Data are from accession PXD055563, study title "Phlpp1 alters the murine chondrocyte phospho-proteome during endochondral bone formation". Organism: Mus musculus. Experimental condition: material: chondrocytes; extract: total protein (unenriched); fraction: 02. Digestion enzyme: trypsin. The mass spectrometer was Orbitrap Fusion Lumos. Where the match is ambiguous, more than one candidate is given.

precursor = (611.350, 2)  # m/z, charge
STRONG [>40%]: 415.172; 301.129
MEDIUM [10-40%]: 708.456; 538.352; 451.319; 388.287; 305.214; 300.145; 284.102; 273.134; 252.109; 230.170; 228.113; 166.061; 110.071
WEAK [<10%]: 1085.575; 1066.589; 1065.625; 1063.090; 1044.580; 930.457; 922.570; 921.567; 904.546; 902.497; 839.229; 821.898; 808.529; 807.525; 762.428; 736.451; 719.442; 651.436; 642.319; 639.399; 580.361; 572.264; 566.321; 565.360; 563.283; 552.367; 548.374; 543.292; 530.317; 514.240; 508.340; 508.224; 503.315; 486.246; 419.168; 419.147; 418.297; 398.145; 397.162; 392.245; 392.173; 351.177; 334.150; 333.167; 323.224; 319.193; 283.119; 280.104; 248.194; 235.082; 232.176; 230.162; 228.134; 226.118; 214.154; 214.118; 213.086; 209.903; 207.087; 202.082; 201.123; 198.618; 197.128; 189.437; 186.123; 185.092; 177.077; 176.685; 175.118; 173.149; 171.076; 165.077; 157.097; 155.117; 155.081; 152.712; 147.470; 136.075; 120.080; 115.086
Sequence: YHNVGLSK(tmtpro)
ID confidence: firm
Elemental formula: C49[13C]7H89N13[15N]2O15; Monoisotopic mass: 1220.6838 Da; Matched intensity: 59%; Cleavages seen: 6 of 7; From protein: Heterogeneous nuclear ribonucleoprotein D0 (Hnrnpd, Q60668); Protein positions: 244-251; Taxon: Mus musculus; Measured neutral mass: 1220.685 Da; Order taken from the database: Y1-H2
Peak identities:
451.319	y1
538.352	y2
651.436	y3
708.456	y4
807.525	y5
921.567	y6
301.129	b2
415.172	b3
514.240	b4
904.546	y6-NH3
283.119	b2-H2O
397.162	b3-H2O
398.145	b3-NH3
273.134	a2
486.246	a4
157.097	int(VG)
186.123	int(NV-CO)
201.123	int(LS)
214.118	int(NV)
252.109	int(HN)
351.177	int(HNV)
110.071	imm(H)
136.075	imm(Y)
305.214	cleaved tag